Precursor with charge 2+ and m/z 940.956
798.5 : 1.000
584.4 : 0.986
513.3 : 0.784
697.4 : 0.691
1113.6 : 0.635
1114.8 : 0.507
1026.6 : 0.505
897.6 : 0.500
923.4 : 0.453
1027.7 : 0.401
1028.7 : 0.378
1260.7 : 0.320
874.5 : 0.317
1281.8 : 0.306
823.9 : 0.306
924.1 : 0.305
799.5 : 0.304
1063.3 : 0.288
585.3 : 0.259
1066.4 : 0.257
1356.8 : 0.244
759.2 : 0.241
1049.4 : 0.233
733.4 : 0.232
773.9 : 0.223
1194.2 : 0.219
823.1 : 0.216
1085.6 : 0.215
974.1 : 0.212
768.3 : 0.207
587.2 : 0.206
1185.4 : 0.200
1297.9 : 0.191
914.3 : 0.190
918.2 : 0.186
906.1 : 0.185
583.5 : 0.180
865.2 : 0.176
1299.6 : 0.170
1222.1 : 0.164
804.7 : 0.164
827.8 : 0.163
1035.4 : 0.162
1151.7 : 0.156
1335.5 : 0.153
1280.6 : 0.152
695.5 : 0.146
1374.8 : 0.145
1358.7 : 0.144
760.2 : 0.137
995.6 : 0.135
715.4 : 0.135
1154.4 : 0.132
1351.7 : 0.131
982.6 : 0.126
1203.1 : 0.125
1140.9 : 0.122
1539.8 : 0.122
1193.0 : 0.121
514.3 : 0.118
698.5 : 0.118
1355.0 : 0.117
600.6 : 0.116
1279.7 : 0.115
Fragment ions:
- 513.3: y5
- 584.4: y6
- 697.4: y7
- 798.5: y8
- 897.6: y9
- 1026.6: y10
- 1113.6: y11
- 1260.7: y12
- 1374.8: y13
- 768.3: b7
- 1066.4: b10-NH3
- 1280.6: b12-NH3
- 1351.7: b13-NH3
- 514.3: y5 isotope
- 585.3: y6 isotope
- 698.5: y7 isotope
- 799.5: y8 isotope
- 1027.7: y10 isotope
- 1114.8: y11 isotope
Peptide: MSSNSNFSEVTLAGLASR[Label:13C(6)15N(4)]
Certainty: very strong, 99%
PTMs: a heavy SILAC label on R18 | Explained intensity: 48% | Bonds covered: 9 of 17 | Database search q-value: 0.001 | Stretches of unproven order: M1-S5, G14-R18

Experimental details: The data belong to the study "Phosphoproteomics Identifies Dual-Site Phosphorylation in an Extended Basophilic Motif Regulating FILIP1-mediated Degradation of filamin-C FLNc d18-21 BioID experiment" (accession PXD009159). Sample: Mus musculus. Recorded for this sample: strain: C2; material: myotubes; treatment: electrical pulse stimulation 4 h; time: differentiation day 4; extract: streptavidin pull-down of biotinylated proteins; mixed conditions: BirA* control, BirA*-FLNc d18-21 with biotin, BirA*-FLNc d18-21 without biotin. Proteolysis: trypsin. Spectra from LTQ Orbitrap Elite. Low-resolution MS/MS; allow 0.5 m/z on fragment masses.